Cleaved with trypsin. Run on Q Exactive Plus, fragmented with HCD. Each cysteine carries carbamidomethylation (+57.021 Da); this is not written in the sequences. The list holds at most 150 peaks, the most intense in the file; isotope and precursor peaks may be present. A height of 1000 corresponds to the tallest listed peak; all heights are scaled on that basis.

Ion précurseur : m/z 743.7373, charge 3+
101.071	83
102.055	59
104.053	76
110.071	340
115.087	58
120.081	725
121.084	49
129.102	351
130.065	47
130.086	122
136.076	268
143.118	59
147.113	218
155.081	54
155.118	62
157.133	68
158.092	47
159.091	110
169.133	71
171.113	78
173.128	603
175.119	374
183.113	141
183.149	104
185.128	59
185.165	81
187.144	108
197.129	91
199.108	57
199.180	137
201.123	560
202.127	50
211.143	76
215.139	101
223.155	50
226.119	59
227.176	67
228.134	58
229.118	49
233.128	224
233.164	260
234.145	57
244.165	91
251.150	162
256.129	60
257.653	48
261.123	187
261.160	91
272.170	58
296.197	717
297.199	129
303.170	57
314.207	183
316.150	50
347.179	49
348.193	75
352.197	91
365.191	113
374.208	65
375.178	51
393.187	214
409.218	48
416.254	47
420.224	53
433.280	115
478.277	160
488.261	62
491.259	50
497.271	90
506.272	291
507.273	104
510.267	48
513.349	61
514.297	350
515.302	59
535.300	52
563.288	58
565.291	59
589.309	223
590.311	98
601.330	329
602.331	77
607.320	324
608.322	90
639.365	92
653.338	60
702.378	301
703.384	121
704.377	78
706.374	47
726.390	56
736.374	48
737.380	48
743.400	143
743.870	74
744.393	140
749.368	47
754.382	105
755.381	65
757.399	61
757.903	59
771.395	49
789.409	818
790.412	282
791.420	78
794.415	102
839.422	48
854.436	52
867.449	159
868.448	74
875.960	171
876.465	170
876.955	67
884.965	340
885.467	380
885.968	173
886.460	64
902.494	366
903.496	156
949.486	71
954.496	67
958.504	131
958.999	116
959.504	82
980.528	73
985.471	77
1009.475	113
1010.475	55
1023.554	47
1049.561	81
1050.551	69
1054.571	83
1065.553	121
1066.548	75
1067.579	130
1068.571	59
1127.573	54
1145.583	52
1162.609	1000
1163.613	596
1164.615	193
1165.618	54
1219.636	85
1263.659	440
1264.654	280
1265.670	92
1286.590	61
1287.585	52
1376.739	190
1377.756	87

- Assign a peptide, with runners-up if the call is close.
  1. LSLFPGTHLTPYLSTSPLER 0.99

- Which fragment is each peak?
  102.06 imm. E; 110.07 imm. H; 120.08 imm. F; 121.08 imm. F isotope; 136.08 imm. Y; 155.08 int(PG); 158.09 y1-NH3; 171.11 int(TP-CO); 173.13 a2; 175.12 y1; 183.11 b2-H2O; 183.15 int(PL-CO); 187.14 int(LT-CO); 197.13 int(LT-H2O); 199.11 int(TP); 201.12 b2; 202.13 b2 isotope; 211.14 int(PL); 215.14 int(LT); 223.16 int(HL-CO); 233.13 int(PY-CO); 233.16 int(LF-CO); 251.15 int(HL); 256.13 int(PGT); 257.65 y4^2; 261.12 int(PY); 261.16 int(LF); 296.20 b3-H2O; 297.20 b3-H2O isotope; 314.21 b3; 348.19 int(SLF); 352.20 int(THL); 374.21 int(PYL); 393.19 int(PGTH); 409.22 int(GTHL); 497.27 y4-NH3; 506.27 int(PGTHL); 507.27 int(PGTHL) isotope; 514.30 y4; 515.30 y4 isotope; 601.33 y5; 602.33 y5 isotope; 607.32 int(PGTHLT); 608.32 int(PGTHLT) isotope; 702.38 y6; 703.38 y6 isotope; 757.40 y13^2; 757.90 y13^2 isotope; 771.40 y7-H2O; 789.41 y7; 790.41 y7 isotope; 791.42 y7 2nd isotope; 875.96 y16-H2O^2; 876.47 y16-H2O^2 isotope; 884.97 y16^2; 885.47 y16^2 isotope; 885.97 y16^2 2nd isotope; 902.49 y8; 903.50 y8 isotope; 949.49 y17-H2O^2; 958.50 y17^2; 959.00 y17^2 isotope; 959.50 y17^2 2nd isotope; 1065.55 y9; 1066.55 y9 isotope; 1067.58 b10; 1145.58 y10-NH3; 1162.61 y10; 1163.61 y10 isotope; 1164.62 y10 2nd isotope; 1165.62 y10 3rd isotope; 1263.66 y11; 1264.65 y11 isotope; 1376.74 y12